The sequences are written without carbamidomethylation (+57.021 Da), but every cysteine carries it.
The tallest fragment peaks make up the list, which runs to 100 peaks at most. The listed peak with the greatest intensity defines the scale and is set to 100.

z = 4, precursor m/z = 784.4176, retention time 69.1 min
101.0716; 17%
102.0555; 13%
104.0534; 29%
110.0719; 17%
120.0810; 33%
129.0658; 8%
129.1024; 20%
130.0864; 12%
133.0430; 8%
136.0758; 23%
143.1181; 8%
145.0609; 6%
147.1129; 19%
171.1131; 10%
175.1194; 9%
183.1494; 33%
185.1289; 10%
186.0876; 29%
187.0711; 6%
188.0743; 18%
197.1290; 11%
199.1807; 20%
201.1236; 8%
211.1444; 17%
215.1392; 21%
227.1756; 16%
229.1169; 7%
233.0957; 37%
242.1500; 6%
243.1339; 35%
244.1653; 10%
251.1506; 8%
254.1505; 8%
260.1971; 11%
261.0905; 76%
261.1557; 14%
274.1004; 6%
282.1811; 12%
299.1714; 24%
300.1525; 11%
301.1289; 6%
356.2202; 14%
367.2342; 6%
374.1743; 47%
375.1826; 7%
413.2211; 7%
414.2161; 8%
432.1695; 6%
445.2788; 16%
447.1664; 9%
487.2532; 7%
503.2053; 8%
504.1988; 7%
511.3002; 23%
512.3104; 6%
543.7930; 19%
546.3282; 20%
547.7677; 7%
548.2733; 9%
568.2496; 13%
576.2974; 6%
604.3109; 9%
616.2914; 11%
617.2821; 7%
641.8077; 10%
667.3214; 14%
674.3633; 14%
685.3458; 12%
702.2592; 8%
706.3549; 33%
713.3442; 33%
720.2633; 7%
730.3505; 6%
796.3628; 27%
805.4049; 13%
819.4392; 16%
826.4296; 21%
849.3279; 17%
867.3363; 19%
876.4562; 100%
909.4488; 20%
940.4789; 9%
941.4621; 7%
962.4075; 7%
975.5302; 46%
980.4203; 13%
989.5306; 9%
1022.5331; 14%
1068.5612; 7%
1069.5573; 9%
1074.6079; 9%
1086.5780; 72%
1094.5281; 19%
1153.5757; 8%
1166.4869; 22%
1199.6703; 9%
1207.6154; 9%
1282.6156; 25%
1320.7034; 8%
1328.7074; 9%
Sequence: MELLPFHADVEIGQIIEIPIAMYHINK 99%
Elemental formula: C145H228N34O39S2 | Theoretical neutral mass: 3133.6344 Da | Mass error: +2.2 ppm | Taxon: Homo sapiens | Order not fixed by the main ion series: M1-E2, L4-V10, I12-I16, I20-A21, H24-I25
Ion assignments: {"immonium Q": 101.0716, "immonium E": 102.0555, "immonium M": 104.0534, "immonium H": 110.0719, "immonium F": 120.0810, "y1-H2O": 129.1024, "y1-NH3": 130.0864, "immonium Y": 136.0758, "y1": 147.1129, "a2": 233.0957, "b2": 261.0905, "y2": 261.1557, "internal PIA": 282.1811, "internal IGQ": 299.1714, "internal ELL": 356.2202, "b3": 374.1743, "internal PIAM": 413.2211, "internal YHI": 414.2161, "internal MYH": 432.1695, "internal AMYH": 503.2053, "y4": 511.3002, "y9²⁺": 543.7930, "internal PFHAD": 568.2496, "b11²⁺": 641.8077, "internal PFHADV": 667.3214, "y5": 674.3633, "internal PIAMYH": 713.3442, "y6": 805.4049, "y8": 989.5306, "y9-NH3": 1069.5573, "y9": 1086.5780, "b10": 1153.5757, "y10": 1199.6703, "b11": 1282.6156, "y11": 1328.7074}

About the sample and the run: Organism(s): Homo sapiens. Sample details: material: ejaculated spermatozoa. The digestion used trypsin. Method used for fragmentation: HCD.